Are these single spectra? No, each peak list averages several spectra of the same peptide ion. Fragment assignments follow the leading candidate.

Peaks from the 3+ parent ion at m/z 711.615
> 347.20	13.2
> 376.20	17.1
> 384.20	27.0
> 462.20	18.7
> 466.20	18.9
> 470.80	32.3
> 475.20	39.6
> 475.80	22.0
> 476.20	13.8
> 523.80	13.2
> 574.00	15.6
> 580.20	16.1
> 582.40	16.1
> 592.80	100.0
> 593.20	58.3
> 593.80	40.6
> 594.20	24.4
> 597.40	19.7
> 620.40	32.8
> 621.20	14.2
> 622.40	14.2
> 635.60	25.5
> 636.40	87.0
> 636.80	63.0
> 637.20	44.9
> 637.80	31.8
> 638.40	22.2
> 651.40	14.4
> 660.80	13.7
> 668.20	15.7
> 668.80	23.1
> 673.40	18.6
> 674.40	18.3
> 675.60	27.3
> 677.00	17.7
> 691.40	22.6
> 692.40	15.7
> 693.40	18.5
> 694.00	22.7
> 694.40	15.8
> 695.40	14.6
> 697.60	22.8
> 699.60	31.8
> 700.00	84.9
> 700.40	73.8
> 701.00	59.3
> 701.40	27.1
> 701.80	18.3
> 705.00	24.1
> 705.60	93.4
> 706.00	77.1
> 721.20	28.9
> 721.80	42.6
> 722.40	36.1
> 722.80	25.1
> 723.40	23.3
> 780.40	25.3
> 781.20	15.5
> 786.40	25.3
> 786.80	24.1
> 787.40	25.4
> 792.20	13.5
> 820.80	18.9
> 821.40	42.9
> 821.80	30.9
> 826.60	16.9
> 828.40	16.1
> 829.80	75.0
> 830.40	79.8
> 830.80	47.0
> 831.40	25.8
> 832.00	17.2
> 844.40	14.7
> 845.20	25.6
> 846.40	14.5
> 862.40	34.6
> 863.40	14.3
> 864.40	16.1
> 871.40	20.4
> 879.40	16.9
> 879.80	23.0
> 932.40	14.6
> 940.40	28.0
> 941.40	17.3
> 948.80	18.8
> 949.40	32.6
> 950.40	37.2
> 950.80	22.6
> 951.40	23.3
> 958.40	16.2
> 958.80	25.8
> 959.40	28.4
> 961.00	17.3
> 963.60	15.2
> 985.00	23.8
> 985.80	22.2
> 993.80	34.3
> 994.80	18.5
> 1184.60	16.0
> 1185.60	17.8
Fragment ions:
mz,ion
347.20,y3
376.20,b3
462.20,y4
470.80,y8^2
475.20,b4 or b9^2
523.80,b10^2
592.80,y10^2
597.40,b11^2
620.40,y6
636.40,y11^2
691.40,b6
693.40,y12^2
706.00,parent-18^3
721.80,y13^2
780.40,y7
786.40,y14^2
829.80,y15^2
844.40,b8-18
862.40,b8
863.40,b8 isotope
879.40,y16^2
940.40,y8
941.40,y8 isotope
949.40,b9
958.40,b17^2
959.40,y17^2
993.80,b18^2
1184.60,y10
Assignment: NTC[+57.0215]VSEGNSPFC[+57.0215]C[+57.0215]SADEAK [99%]
Molecular formula: C83H129N25O35S3; Calculated mass: 2131.8245 Da; Bonds covered: 16 of 18

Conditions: The sample is from Danio rerio. The fragments were produced by CID. Fragment tolerance: 0.5 m/z.